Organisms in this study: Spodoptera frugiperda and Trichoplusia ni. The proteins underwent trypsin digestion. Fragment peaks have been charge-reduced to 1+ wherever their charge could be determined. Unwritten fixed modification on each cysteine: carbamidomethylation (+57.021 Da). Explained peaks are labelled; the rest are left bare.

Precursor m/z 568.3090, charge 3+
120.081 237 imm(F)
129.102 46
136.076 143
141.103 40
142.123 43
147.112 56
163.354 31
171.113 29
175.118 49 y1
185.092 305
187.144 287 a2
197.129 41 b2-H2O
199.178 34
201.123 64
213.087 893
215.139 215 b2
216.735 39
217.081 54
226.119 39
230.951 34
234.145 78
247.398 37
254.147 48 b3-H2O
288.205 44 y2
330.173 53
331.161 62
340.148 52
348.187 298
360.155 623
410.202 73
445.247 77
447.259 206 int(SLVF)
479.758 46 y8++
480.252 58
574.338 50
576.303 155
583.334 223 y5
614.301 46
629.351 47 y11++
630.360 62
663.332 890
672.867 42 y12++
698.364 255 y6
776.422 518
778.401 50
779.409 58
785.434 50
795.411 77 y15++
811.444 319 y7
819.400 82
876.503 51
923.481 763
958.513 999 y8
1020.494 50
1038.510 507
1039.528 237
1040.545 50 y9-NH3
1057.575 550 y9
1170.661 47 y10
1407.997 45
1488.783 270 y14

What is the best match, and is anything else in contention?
{"LTGSSSLVFIDHASLR": 0.99}

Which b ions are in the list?
b2.